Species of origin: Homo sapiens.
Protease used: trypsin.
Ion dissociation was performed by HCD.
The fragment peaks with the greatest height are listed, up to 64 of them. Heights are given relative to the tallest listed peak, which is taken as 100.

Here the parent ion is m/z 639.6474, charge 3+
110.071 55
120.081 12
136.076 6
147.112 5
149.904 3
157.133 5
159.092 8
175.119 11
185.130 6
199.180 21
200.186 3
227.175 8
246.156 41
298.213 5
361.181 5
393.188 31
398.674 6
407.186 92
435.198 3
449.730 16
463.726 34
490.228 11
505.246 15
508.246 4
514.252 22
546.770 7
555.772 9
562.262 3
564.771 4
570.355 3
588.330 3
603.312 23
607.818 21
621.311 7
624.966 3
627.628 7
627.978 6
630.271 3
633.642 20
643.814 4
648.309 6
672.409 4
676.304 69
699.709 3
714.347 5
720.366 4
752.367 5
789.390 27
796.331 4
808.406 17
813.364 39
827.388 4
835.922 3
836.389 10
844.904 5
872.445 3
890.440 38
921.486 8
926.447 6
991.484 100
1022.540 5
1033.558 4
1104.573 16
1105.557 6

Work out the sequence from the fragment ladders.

For precursor m/z 639.6474 and charge 3+: neutral mass 1915.920 Da.

The y series is read from the C-terminus and starts from water plus a proton (19.018):
y1 175.119: +156.101 = R
y2 246.156: +71.037 = A
y3 361.181: +115.025 = D
y4 490.228: +129.047 = E
y5 603.312: +113.084 = L/I
y6 789.390: +186.078 = W
y7 890.440: +101.050 = T
y8 991.484: +101.044 = T
y9 1104.573: +113.089 = L/I
Intact peptide (MH+) less the final y ion: 812.35 = an unresolved gap

We read the b series from the N-terminus, starting from a proton (1.007):
b? 562.262: +561.255 = an unresolved gap
b? 676.304: +114.042 = N
b? 813.364: +137.060 = H
b? 926.447: +113.083 = L/I

So far the sequence reads <gap 561.255>NHLTTWLEDAR, with masses in place of the unread parts. Read L as L or I.

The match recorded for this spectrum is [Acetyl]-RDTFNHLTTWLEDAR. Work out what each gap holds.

[Acetyl]-RDTF weighs 561.255, for the gap of 561.255.
Whole peptide: calculated 1915.918 Da, measured 1915.920.

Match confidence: very strong, 99%
Fragment matches: 110.07 is Imm-H, 120.08 is Imm-F, 159.09 is Imm-W, 175.12 is y1, 246.16 is y2, 361.18 is y3, 398.67 is b6-NH3^2+, 407.19 is b6^2+, 463.73 is b7^2+, 490.23 is y4, 505.25 is b8-H2O^2+, 514.25 is b8^2+, 555.77 is b9-H2O^2+, 562.26 is b4, 564.77 is b9^2+, 603.31 is y5, 621.31 is y10^2+, 633.64 is precursor-H2O^3+, 648.31 is a5, 676.30 is b5, 789.39 is y6, 796.33 is b6-NH3, 813.36 is b6, 827.39 is b13-H2O^2+, 836.39 is b13^2+, 890.44 is y7, 926.45 is b7, 991.48 is y8, 1104.57 is y9